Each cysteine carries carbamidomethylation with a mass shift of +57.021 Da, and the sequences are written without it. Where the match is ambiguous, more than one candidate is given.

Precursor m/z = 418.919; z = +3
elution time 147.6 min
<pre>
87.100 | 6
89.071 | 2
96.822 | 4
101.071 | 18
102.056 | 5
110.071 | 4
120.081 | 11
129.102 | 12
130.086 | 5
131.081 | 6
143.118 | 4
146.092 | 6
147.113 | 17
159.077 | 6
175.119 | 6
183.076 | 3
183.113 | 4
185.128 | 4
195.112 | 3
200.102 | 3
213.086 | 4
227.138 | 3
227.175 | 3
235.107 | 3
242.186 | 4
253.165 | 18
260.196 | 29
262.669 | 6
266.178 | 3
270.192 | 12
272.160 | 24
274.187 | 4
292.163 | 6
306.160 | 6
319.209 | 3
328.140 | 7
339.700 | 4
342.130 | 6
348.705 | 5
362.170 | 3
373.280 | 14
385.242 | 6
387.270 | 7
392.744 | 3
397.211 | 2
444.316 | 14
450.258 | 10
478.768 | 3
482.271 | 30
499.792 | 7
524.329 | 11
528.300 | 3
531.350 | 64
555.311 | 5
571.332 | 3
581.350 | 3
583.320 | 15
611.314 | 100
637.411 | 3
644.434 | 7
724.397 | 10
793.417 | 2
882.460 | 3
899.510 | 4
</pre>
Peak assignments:
147.113,y1+
260.196,y2+
373.280,y3+
444.316,y4+
531.350,y5+
266.178,y5++
644.434,y6+
571.332,y10++
270.192,b2+
482.271,b4+
611.314,b5+
306.160,b5++
724.397,b6+
882.460,b8+
129.102,y1-H2O+
130.086,y1-NH3+
242.186,y2-H2O+
253.165,b2-NH3+
175.119,b3-H2O++
793.417,b7-H2O+
397.211,b7-H2O++
583.320,a5+
131.081,internal SA-CO
159.077,internal SA
185.128,internal AI
213.086,internal PD
227.175,internal IL
272.160,internal ISA
342.130,internal PDE
385.242,internal ISAI
102.056,Imm-E
What it could be:
1) IRPDEISAILK (very high, 99%)
Modified residues: none
Chemical formula: C56H99N15O17
Calculated monoisotopic mass: 1253.7343 Da
Explained intensity: 72%
Observed mass: 1253.735 Da
Termini: one end was not made by the enzyme

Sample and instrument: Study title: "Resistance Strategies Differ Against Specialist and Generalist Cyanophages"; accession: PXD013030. Recorded for this sample: organism: Synechococcus; treatment: cyanophage infection. For digestion, trypsin was used. Spectra were recorded on Q Exactive using HCD fragmentation.